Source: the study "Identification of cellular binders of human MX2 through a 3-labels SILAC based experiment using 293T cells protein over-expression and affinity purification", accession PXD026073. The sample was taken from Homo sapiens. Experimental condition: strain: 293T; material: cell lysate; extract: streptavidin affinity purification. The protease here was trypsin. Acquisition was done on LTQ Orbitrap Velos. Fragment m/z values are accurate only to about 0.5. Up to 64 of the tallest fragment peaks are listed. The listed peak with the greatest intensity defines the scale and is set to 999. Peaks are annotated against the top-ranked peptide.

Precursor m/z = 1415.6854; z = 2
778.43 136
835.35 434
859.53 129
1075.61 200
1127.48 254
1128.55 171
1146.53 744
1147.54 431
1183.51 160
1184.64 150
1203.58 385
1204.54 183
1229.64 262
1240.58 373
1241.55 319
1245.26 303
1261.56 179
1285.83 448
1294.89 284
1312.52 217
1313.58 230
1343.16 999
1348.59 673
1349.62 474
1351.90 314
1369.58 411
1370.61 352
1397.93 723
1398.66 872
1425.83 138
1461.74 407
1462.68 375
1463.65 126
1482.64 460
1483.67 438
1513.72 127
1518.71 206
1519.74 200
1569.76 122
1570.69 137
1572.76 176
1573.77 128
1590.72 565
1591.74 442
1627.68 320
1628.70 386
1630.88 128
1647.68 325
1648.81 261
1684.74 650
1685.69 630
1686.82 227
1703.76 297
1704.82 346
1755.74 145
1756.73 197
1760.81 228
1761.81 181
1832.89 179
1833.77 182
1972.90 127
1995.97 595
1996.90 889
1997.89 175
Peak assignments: 859.53 = y7 | 1075.61 = y9 | 1146.53 = y10 | 1261.56 = y11 | 1348.59 = y12 | 1461.74 = y13 | 1590.72 = y14 | 1703.76 = y15 | 1832.89 = y16 | 1995.97 = y17 | 1245.26 = y21^2 | 1294.89 = y22^2 | 835.35 = b7 | 1127.48 = b9 | 1240.58 = b10 | 1369.58 = b11 | 1482.64 = b12 | 1569.76 = b13 | 1684.74 = b14 | 1755.74 = b15 | 1572.76 = y14-H2O | 1147.54 = y10+i | 1241.55 = b10+i | 1349.62 = y12+i | 1370.61 = b11+i | 1462.68 = y13+i | 1483.67 = b12+i | 1570.69 = b13+i | 1591.74 = y14+i | 1685.69 = b14+i | 1704.82 = y15+i | 1833.77 = y16+i | 1996.90 = y17+i
Putative peptide: GK[Carbamidomethyl]VSYQDYEIEISDASEVEKEINK
Posterior probability: 55%
Lower-ranked matches: [Carbamidomethyl]-GKVSYQDYEIEISDASEVEKEINK (confidence 15%)